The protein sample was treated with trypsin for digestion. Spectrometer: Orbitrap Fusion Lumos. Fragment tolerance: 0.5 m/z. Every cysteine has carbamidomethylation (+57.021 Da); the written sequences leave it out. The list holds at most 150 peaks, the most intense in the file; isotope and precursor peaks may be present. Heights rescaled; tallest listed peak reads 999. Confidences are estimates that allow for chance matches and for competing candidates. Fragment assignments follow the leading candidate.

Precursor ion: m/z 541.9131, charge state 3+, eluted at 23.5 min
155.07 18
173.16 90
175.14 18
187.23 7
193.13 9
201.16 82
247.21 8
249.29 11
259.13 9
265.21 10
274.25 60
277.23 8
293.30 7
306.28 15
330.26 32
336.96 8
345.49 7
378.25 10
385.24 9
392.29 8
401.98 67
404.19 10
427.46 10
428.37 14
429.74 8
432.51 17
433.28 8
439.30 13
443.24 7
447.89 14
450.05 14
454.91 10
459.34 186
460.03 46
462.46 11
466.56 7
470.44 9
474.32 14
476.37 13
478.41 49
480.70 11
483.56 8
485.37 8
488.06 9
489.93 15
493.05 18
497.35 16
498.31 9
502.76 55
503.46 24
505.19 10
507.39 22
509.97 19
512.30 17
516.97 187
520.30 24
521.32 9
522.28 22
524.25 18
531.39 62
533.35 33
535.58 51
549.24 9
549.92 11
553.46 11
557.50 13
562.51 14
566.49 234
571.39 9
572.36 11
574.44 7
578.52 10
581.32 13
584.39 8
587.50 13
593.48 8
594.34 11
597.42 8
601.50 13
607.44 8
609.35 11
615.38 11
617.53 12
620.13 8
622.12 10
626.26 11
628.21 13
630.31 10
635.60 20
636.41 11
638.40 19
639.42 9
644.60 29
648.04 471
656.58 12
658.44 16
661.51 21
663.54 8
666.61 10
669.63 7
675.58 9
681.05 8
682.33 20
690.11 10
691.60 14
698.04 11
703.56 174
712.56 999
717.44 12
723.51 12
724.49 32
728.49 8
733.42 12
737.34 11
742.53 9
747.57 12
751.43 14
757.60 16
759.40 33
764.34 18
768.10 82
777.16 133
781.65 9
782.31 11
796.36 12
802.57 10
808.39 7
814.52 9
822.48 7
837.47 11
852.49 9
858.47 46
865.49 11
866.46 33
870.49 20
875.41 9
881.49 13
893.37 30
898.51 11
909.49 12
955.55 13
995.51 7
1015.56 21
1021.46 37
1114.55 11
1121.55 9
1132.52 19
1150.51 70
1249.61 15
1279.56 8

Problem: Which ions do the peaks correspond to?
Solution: y2 at 274.25 | y5 at 531.39 | y7++ at 401.98 | y8++ at 459.34 | y9++ at 516.97 | y10++ at 566.49 | y11++ at 648.04 | y12++ at 712.56 | y13++ at 777.16 | b2 at 201.16 | b3 at 330.26 | y9-NH3 at 1015.56 | y12-H2O++ at 703.56 | y13-H2O++ at 768.10 | a2 at 173.16

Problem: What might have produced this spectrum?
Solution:
1) AEEYVDDRDAGEVR, 99%

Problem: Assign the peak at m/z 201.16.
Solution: The m/z 201.16 peak is b2, meaning the first 2 residues (AE), charge 1+.

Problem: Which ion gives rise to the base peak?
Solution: For m/z 712.56, the assignment is y12++: the last 12 residues (EYVDDRDAGEVR), charge 2+.